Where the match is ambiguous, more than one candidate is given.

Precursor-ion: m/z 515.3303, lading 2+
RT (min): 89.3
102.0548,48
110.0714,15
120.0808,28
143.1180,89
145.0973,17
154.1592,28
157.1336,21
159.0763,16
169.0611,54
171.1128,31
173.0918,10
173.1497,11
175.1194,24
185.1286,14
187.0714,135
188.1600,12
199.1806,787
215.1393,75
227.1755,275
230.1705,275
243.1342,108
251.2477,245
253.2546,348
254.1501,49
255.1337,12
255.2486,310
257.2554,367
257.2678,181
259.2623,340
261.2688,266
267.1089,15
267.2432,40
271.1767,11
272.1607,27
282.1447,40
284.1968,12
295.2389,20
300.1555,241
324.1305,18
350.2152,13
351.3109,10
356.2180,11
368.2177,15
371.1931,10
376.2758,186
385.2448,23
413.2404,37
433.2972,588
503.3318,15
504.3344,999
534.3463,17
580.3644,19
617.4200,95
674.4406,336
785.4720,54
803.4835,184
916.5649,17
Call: LLEGIAGK[TMT6plex] (confident)
Modified residues: a TMT 6/10/11-plex tag on K8
Formula: C44[13C]4H85N10[15N]O13
Calculated monoisotopic mass: 1028.6433 Da
Error: +2.7 ppm
Explained intensity: 66%
Bond coverage: 7 of 7
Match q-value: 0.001
Residues whose order the peaks leave open: none
Peak identities:
mz,ion
504.3344,y3
199.1806,a2
433.2972,y2
674.4406,y5
230.1705,whole tag
227.1755,b2
300.1555,LEG internal
376.2758,y1
803.4835,y6
187.0714,EG internal
243.1342,LE internal
617.4200,y4
143.1180,GI-28 internal
215.1393,LE-28 internal
785.4720,y6-18
169.0611,EG-18 internal
102.0548,imm. E
282.1447,LEG-18 internal
413.2404,b4
171.1128,GI internal
385.2448,a4
157.1336,IA-28 internal
916.5649,y7
159.0763,EG-28 internal
185.1286,IA internal
356.2180,b3
371.1931,EGIA internal

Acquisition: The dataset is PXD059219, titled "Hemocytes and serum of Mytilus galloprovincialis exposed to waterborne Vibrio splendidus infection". Species sampled: Mytilus galloprovincialis. Mediterranean mussels were challenged with waterborne Vibrio splendidus for 24 hours and hemolymph proteomes were compared with unchallenged controls. Hemocytes and serum were analysed separately, each as a TMT 10-plex of 5 control and 5 infected pools, fractionated into 8 high-pH fractions. The digest was prepared with trypsin. Analysis was carried out on LTQ Orbitrap Elite.